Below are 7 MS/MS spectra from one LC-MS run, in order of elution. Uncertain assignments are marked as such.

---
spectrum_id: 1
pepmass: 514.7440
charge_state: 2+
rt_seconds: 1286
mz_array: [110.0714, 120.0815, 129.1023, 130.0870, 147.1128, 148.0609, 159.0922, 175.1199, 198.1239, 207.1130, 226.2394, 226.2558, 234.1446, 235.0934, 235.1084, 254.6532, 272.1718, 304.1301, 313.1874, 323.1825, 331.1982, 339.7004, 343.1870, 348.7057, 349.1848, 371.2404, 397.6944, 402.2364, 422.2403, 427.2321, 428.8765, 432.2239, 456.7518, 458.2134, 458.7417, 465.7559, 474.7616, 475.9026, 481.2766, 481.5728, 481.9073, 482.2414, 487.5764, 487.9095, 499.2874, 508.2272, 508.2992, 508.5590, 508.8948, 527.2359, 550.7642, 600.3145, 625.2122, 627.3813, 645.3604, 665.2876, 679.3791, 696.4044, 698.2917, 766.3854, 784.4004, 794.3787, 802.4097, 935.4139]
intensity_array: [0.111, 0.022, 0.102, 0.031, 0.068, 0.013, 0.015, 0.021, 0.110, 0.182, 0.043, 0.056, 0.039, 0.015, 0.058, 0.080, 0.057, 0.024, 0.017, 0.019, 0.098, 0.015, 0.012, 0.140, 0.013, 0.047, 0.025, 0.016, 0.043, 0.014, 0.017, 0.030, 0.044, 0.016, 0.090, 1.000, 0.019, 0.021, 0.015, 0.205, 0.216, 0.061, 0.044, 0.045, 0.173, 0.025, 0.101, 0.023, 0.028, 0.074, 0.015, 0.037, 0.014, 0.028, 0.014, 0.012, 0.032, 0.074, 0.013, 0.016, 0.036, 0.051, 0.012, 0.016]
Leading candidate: SFS(+79.97)KPAPSK
Estimated confidence: confident
Other possibilities: none
Precursor error: -0.5 ppm
Backbone bonds with an ion: 7 of 8
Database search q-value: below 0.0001
Identified fragments: 120.08 F immonium, 129.10 y(1)-H2O, 130.09 y(1)-NH3, 147.11 y(1), 207.11 a(2), 234.14 y(2), 235.11 b(2), 304.13 b(3)-H3PO4, 313.19 y(3)-H2O, 331.20 y(3), 348.71 y(7)-H3PO4^2, 349.18 b(7)-H3PO4^2, 397.69 y(7)^2, 402.24 y(4), 422.24 y(8)-H3PO4^2, 432.22 b(4)-H3PO4, 465.76 parent-H3PO4^2, 481.28 y(5)-H2O, 499.29 y(5), 600.31 b(6)-H3PO4, 627.38 y(6), 696.40 y(7)-H3PO4, 698.29 b(6), 784.40 b(8)-H3PO4, 794.38 y(7)

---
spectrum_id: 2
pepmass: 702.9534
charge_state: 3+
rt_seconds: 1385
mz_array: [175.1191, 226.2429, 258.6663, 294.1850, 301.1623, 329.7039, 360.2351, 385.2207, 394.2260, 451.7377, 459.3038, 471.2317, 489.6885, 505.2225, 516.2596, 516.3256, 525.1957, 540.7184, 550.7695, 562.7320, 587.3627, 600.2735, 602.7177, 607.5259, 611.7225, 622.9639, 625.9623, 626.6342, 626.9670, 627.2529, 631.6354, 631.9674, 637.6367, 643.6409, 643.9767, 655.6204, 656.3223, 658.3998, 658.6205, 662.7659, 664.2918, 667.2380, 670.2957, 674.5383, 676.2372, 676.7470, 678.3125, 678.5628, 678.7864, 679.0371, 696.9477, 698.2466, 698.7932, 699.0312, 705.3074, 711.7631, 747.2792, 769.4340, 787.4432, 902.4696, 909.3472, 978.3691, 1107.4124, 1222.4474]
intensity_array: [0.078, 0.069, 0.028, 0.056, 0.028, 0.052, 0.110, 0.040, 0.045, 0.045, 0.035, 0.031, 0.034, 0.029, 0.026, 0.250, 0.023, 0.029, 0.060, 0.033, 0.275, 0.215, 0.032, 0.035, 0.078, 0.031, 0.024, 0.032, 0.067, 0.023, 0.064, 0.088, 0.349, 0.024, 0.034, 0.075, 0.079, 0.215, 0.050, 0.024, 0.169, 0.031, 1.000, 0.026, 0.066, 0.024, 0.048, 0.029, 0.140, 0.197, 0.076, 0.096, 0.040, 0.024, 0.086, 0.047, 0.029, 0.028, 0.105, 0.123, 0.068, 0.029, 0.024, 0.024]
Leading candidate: SGRTS(+79.97)EPNS(+79.97)EDEAAGVGKR
Estimated confidence: tentative
Other possibilities: SGRT(+79.97)SEPNS(+79.97)EDEAAGVGKR - tentative
Identified fragments for the leading candidate: 175.12 y(1), 258.67 y(5)^2, 294.19 y(6)^2, 301.16 b(3), 329.70 y(7)^2, 360.24 y(3), 385.22 y(8)-H2O^2, 394.23 y(8)^2, 451.74 y(9)^2, 459.30 y(4), 471.23 b(5)-H3PO4, 489.69 b(9)-H3PO4^2, 516.26 y(10)^2, 516.33 y(5), 550.77 y(11)-H3PO4^2, 587.36 y(6), 600.27 b(6)-H3PO4, 611.72 b(11)-H3PO4^2, 656.32 y(13)-H3PO4^2, 658.40 y(7), 670.30 parent-H3PO4^3, 676.24 b(12)-H3PO4^2, 696.95 parent-H2O^3, 698.25 b(6), 705.31 y(13)^2, 711.76 b(13)-H3PO4^2, 747.28 b(14)-H3PO4^2, 769.43 y(8)-H2O, 787.44 y(8), 902.47 y(9), 909.35 b(8), 978.37 b(9)-H3PO4, 1107.41 b(10)-H3PO4, 1222.45 b(11)-H3PO4

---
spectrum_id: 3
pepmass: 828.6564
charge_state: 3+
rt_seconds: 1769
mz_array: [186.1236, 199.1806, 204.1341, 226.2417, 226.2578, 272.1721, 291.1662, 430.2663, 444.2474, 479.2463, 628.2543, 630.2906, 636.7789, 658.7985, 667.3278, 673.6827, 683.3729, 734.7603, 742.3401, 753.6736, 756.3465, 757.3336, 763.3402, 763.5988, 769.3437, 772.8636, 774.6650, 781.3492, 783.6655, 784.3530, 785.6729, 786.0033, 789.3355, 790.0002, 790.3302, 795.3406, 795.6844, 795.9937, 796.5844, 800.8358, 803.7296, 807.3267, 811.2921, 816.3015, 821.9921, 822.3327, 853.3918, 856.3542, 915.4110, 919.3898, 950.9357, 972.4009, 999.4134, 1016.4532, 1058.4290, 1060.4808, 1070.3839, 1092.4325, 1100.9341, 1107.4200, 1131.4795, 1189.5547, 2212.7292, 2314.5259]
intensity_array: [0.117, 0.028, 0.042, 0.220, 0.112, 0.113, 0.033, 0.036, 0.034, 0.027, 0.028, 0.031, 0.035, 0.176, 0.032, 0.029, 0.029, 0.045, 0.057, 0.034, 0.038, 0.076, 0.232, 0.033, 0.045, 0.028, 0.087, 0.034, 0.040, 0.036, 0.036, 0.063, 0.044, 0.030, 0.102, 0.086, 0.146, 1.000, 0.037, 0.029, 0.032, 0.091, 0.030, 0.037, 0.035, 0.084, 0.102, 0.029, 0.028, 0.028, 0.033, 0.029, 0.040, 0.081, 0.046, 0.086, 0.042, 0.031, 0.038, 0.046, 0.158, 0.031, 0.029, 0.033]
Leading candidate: GKGM(+15.99)S(+79.97)SES(+79.97)LDGKDYGESTSTSGK
Estimated confidence: leaning
Other possibilities: GKGM(+15.99)SS(+79.97)ES(+79.97)LDGKDYGESTSTSGK - doubtful; GKGM(+15.99)S(+79.97)S(+79.97)ESLDGKDYGESTSTSGK - doubtful
Identified fragments for the leading candidate: 186.12 b(2), 204.13 y(2), 291.17 y(3), 479.25 y(5), 628.25 b(12)-H3PO4^2, 630.29 y(12)^2, 658.80 y(13)^2, 667.33 y(7), 734.76 b(13)^2, 772.86 y(15)^2, 795.99 parent-H3PO4^3, 807.33 parent-CH4SO^3, 853.39 y(9), 856.35 y(16)^2, 915.41 y(18)-H3PO4^2, 1016.45 y(10), 1070.38 b(10)-H3PO4, 1100.93 y(21)-H3PO4^2, 1131.48 y(11)

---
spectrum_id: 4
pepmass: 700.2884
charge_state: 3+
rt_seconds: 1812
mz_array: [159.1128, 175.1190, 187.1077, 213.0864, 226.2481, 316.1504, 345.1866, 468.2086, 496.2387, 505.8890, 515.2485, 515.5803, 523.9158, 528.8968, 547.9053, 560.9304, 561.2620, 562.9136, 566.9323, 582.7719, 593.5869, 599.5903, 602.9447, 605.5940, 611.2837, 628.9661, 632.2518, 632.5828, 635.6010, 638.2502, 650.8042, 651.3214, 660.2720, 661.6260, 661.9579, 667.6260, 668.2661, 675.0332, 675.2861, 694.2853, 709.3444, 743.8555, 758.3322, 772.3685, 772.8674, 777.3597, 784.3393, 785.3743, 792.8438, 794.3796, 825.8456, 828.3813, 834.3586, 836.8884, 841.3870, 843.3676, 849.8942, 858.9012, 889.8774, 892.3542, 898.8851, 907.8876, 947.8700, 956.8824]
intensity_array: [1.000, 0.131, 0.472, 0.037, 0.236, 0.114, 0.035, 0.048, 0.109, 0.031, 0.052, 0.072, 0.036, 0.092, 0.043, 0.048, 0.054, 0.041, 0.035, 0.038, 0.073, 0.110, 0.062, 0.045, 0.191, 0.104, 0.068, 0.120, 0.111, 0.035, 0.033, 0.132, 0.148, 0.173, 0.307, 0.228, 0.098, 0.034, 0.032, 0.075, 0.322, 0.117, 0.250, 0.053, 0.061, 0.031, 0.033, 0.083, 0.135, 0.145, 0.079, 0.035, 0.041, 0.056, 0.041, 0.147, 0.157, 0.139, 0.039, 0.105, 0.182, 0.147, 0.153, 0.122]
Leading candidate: SVETS(+79.97)PVGYQS(+79.97)DKDRDR
Estimated confidence: confident
Other possibilities: none
Precursor error: +1.3 ppm
Backbone bonds with an ion: 6 of 16
Identified fragments: 159.11 a(2), 175.12 y(1), 187.11 b(2), 316.15 b(3), 345.19 y(5)^2, 582.77 y(9)-H3PO4^2, 611.28 y(10)-H3PO4^2, 638.25 y(15)^3, 660.27 y(10)^2, 667.63 parent-H3PO4^3, 694.29 parent-H2O^3, 709.34 y(12)-H3PO4^2, 758.33 y(12)^2, 792.84 y(13)-H3PO4^2, 843.37 y(14)-H3PO4^2, 892.35 y(14)^2, 907.89 y(15)-H3PO4^2, 947.87 y(15)-H2O^2, 956.88 y(15)^2

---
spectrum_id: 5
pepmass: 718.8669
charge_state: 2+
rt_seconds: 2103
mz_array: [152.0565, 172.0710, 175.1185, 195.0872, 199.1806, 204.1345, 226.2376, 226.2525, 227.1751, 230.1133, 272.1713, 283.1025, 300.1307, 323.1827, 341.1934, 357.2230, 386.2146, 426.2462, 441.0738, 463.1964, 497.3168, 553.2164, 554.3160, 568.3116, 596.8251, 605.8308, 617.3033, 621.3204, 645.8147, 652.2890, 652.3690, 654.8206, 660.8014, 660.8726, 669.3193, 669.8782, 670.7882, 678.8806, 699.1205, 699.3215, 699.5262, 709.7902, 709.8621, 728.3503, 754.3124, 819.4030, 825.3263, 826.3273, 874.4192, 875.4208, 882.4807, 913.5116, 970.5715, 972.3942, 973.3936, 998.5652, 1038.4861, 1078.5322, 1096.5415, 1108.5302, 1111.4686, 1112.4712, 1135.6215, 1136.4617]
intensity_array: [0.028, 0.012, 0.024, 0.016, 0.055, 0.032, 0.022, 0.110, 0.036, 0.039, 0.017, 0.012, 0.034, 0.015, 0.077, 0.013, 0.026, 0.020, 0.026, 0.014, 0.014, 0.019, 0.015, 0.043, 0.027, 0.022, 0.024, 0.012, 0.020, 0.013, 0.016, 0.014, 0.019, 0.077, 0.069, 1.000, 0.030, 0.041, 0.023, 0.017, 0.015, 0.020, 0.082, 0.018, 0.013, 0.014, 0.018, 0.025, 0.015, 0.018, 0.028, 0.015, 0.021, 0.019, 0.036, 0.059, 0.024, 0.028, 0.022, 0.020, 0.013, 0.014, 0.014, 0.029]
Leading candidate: RSLS(+79.97)VTTASLHGK
Estimated confidence: fairly confident
Other possibilities: none
Precursor error: +0.6 ppm
Backbone bonds with an ion: 5 of 12
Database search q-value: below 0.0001
Identified fragments: 195.09 int HG, 204.13 y(2), 323.18 y(3)-H2O, 341.19 y(3), 357.22 b(3), 426.25 b(4)-H3PO4, 568.31 b(11)-H3PO4^2, 596.83 b(12)-H3PO4^2, 617.30 b(11)^2, 645.81 b(12)^2, 669.88 parent-H3PO4^2, 709.86 parent-H2O^2, 913.51 y(9), 998.57 b(10)-H3PO4, 1078.53 b(10)-H2O, 1096.54 b(10), 1135.62 b(11)-H3PO4

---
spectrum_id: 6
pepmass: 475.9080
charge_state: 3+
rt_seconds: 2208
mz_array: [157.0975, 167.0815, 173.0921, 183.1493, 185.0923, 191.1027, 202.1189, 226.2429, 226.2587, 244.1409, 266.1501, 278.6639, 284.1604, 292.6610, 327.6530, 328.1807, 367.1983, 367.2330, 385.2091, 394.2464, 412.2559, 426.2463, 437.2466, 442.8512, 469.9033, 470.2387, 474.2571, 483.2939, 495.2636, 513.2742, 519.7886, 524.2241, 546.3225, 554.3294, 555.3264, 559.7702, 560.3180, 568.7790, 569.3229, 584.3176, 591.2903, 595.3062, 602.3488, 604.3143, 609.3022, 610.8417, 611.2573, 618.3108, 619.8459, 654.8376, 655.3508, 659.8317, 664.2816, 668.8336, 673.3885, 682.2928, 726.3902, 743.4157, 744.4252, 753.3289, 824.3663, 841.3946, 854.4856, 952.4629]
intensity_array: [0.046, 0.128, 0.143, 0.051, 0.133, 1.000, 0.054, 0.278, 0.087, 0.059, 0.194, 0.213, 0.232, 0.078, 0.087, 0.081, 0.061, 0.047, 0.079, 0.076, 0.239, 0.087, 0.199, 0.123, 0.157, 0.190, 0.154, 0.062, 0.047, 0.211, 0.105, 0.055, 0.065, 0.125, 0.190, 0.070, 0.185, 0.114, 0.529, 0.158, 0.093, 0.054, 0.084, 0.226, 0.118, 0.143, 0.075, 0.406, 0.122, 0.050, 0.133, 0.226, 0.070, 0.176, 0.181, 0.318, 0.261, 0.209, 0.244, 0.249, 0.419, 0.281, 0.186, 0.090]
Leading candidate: SRLS(+79.97)SAAAKPSVTA
Estimated confidence: fairly confident
Other possibilities: S(+79.97)RLSSAAAKPSVTA - doubtful
Precursor error: -0.2 ppm
Backbone bonds with an ion: 10 of 13
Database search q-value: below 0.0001
Identified fragments for the leading candidate: 157.10 int PS-CO, 167.08 int PS-H2O, 173.09 y(2)-H2O, 185.09 int PS, 191.10 y(2), 244.14 b(2), 266.15 int PSV-H2O, 284.16 int PSV, 292.66 b(6)-H3PO4^2, 328.18 b(7)-H3PO4^2, 385.21 int PSVT, 412.26 int KPSV, 426.25 b(4)-H3PO4, 469.90 parent-H2O^3, 470.24 parent-H2O^3 M+1, 474.26 y(5), 513.27 b(5)-H3PO4, 519.79 b(11)-H3PO4^2, 524.22 b(4), 559.77 b(11)-H2O^2, 568.78 b(11)^2, 569.32 b(12)-H3PO4^2, 584.32 b(6)-H3PO4, 602.35 y(6), 609.30 b(12)-H2O^2, 611.26 b(5), 618.31 b(12)^2, 619.85 b(13)-H3PO4^2, 655.35 b(7)-H3PO4, 659.83 b(13)-H2O^2, 664.28 b(6)-H2O, 668.83 b(13)^2, 673.39 y(7), 682.29 b(6), 726.39 b(8)-H3PO4, 744.43 y(8), 753.33 b(7), 824.37 b(8), 854.49 b(9)-H3PO4, 952.46 b(9)

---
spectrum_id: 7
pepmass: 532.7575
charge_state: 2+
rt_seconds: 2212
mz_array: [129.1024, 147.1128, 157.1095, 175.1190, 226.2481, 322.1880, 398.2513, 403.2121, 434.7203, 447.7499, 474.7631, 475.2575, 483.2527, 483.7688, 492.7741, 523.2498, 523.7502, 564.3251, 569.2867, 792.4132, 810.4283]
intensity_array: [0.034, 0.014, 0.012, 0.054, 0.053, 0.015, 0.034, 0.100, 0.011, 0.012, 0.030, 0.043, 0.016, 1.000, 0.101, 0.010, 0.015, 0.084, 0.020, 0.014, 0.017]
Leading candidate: RAGLPS(+79.97)PMR
Estimated confidence: confident
Other possibilities: none
Precursor error: +0.6 ppm
Backbone bonds with an ion: 3 of 8
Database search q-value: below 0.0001
Identified fragments: 157.11 y(1)-H2O, 175.12 y(1), 398.25 b(4), 403.21 y(3), 483.77 parent-H3PO4^2, 523.75 parent-H2O^2, 564.33 b(6)-H3PO4, 569.29 y(5)-H3PO4, 792.41 b(8)-H3PO4, 810.43 y(8)-H3PO4

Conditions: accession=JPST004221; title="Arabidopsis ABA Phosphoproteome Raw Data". Biological source: Arabidopsis thaliana. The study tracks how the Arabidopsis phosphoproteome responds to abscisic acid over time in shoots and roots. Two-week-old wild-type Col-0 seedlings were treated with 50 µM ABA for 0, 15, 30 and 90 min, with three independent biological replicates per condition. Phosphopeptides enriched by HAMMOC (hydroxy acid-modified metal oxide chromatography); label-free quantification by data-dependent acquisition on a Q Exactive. Proteolytic enzyme: trypsin. Fragmentation: HCD; instrument: Q Exactive.